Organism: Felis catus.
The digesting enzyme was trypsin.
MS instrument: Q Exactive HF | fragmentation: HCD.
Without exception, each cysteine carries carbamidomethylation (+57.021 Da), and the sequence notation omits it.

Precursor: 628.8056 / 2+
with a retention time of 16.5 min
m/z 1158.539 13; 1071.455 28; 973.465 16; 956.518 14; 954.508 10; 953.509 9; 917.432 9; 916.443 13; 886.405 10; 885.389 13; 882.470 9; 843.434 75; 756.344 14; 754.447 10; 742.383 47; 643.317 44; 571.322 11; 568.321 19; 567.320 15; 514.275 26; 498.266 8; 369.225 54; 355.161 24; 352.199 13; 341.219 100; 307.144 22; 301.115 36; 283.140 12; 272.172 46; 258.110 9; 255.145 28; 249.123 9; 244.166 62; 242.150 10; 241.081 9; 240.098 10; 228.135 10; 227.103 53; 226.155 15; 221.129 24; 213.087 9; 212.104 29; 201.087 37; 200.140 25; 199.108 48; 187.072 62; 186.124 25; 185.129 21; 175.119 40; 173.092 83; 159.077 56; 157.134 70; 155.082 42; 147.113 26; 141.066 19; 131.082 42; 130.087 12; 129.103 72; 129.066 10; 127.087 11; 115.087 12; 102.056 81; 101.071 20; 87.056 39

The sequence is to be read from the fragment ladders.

Converting the precursor at m/z 628.8056 (2+) to neutral mass gives 1255.597 Da.

For the y series, read from the C-terminus and start from water plus a proton (19.018):
y1 175.119: +156.101 = R
y2 272.172: +97.053 = P
y4 514.275: +242.103 = a gap that fits N + Q (order open)
y5 643.317: +129.042 = E
y6 742.383: +99.066 = V
y7 843.434: +101.051 = T
y8 956.518: +113.084 = L/I
From the last y ion up to MH+: 300.09 = a stretch of undetermined residues

Beginning at a proton (1.007), read the b ions from the N-terminus:
b ion 187.072: +186.065 = a gap that fits W, or A + D, or E + G (order open)
b ion 301.115: +114.043 = N

The steps fix (186.065 Da)NLTVE(242.103 Da)PR, where a mass stands for residues that they leave open. Read L as L or I.

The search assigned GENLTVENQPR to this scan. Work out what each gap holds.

Gap 186.065 -> GE (186.064)
Gap 242.103 -> NQ (242.102)
The peptide's calculated mass is 1255.616 Da.

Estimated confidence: fairly high, 90%
Annotated peaks:
175.12 y1
272.17 y2
514.28 y4
643.32 y5
742.38 y6
843.43 y7
956.52 y8
187.07 b2
301.12 b3
255.15 y2-NH3
159.08 a2
87.06 imm. N
101.07 imm. Q
102.06 imm. E